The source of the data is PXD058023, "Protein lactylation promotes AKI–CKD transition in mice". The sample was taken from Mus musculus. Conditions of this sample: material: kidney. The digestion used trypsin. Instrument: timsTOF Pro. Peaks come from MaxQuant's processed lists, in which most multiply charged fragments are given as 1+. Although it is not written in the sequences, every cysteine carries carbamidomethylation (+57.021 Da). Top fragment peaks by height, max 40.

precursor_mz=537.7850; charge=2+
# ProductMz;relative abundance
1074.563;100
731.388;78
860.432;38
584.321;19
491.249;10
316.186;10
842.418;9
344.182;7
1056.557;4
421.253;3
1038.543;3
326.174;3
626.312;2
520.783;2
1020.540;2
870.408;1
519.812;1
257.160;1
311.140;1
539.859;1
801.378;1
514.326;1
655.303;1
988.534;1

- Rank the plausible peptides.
  K[hydroxyisobutyryl]EFYFVR
Est. probability: 90%

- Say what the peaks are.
  - 1074.563: precursor
- 731.388: y(5)
- 860.432: y(6)
- 584.321: y(4)
- 491.249: b(3)
- 316.186: a(2)
- 842.418: y(6)-18
- 344.182: b(2)
- 421.253: y(3)
- 326.174: b(2)-18
- 257.160: y(2)-17
- 311.140: FY internal
- 801.378: b(5)

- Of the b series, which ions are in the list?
  b2, b3 and b5.